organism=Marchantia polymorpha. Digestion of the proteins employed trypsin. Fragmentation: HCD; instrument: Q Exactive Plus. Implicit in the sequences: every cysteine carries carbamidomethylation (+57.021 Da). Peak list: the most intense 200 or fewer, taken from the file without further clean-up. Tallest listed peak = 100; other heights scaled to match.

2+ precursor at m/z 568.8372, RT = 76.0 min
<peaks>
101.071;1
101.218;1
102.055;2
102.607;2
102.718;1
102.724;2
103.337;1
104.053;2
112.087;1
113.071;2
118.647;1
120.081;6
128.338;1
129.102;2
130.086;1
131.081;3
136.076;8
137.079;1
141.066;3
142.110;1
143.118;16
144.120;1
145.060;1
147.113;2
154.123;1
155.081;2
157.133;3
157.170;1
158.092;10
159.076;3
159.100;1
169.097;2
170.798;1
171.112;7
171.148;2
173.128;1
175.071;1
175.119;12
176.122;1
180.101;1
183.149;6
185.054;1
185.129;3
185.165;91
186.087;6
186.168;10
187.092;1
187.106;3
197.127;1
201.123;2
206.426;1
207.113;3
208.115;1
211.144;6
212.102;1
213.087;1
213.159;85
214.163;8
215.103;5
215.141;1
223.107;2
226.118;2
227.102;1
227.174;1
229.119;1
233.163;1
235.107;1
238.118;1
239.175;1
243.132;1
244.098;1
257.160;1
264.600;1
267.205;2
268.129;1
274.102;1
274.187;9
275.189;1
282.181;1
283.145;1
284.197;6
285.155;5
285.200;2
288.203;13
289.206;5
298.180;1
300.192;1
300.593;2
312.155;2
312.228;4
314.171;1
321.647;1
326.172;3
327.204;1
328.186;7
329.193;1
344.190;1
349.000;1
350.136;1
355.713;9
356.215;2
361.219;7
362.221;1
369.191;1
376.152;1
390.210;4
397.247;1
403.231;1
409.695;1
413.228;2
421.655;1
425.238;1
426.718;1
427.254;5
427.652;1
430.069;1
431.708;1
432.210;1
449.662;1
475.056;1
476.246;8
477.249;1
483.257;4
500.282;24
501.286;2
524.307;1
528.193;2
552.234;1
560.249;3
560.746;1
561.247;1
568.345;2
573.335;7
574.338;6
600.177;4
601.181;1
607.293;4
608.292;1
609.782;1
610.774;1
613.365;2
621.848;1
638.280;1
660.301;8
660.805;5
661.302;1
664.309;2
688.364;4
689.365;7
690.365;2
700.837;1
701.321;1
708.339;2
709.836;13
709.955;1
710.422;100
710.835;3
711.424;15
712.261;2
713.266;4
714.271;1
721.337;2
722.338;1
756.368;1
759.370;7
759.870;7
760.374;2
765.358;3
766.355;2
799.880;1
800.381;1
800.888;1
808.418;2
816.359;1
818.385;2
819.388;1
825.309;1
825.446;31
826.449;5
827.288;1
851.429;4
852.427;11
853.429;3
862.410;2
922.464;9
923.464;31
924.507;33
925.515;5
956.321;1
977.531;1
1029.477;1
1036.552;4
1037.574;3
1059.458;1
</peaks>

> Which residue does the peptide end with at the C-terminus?
That is arginine (R).

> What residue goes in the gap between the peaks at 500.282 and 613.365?
It works out to 113.083, which fits leucine or isoleucine (L/I) (residue mass 113.084).

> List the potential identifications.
{"VLVDPIPEVR": 0.99}

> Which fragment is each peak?
102.055 = imm(E) | 112.087 = imm(R-NH3) | 158.092 = y1-NH3 | 175.119 = y1 | 176.122 = y1 isotope | 183.149 = internal-PI-CO | 185.165 = a2 | 186.168 = a2 isotope | 187.106 = internal-VD-CO | 201.123 = internal-EV-CO | 211.144 = internal-PI | 213.087 = internal-DP | 213.159 = b2 | 214.163 = b2 isotope | 215.103 = internal-VD | 227.102 = internal-PE | 229.119 = internal-EV | 257.160 = y2-NH3 | 274.187 = y2 | 275.189 = y2 isotope | 298.180 = y5-H2O++ | 312.155 = internal-VDP | 312.228 = b3 | 326.172 = internal-DPI | 328.186 = internal-LVD | 329.193 = internal-LVD isotope | 355.713 = y6++ | 356.215 = y6++ isotope | 403.231 = y3 | 413.228 = y7++ | 425.238 = internal-LVDP | 427.254 = b4 | 483.257 = y4-NH3 | 500.282 = y4 | 501.286 = y4 isotope | 524.307 = b5 | 613.365 = y5 | 710.422 = y6 | 711.424 = y6 isotope | 808.418 = y7-NH3 | 825.446 = y7 | 826.449 = y7 isotope | 924.507 = y8 | 925.515 = y8 isotope
Likely interfering peptide: VLAYDGLDLR (2+, m/z 567.81): 284.197 = b3 | 288.203 = y2 | 573.335 = y5 | 688.364 = y6 | 851.429 = y7 | 922.464 = y8